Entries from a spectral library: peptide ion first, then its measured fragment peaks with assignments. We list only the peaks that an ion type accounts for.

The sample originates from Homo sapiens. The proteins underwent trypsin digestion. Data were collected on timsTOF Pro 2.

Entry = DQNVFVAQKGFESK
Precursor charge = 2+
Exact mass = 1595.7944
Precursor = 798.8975
peak | m/z | rel_int % | Ion
1 | 227.065 | 2.0 | b2-NH3
2 | 244.092 | 4.4 | b2
3 | 340.122 | 1.0 | b3-H2O
4 | 358.135 | 5.7 | b3
5 | 429.205 | 4.6 | a4
6 | 457.201 | 7.2 | b4
7 | 461.249 | 1.3 | int. QKGF
8 | 567.280 | 11.7 | y5
9 | 576.275 | 2.6 | a5
10 | 587.245 | 2.2 | b5-NH3
11 | 604.271 | 3.1 | b5
12 | 677.357 | 4.4 | y12++
13 | 686.312 | 1.9 | b6-NH3
14 | 695.364 | 2.8 | y6
15 | 703.338 | 4.7 | b6
16 | 774.366 | 1.8 | b7
17 | 806.399 | 2.3 | y7-NH3
18 | 823.424 | 3.0 | y7
19 | 894.464 | 18.2 | y8
20 | 993.527 | 19.5 | y9
21 | 1030.515 | 1.5 | b9
22 | 1123.582 | 2.7 | y10-NH3
23 | 1140.597 | 31.2 | y10
24 | 1234.599 | 1.8 | b11
25 | 1596.789 | 100.0 | precursor
Confidence in the match: 0.99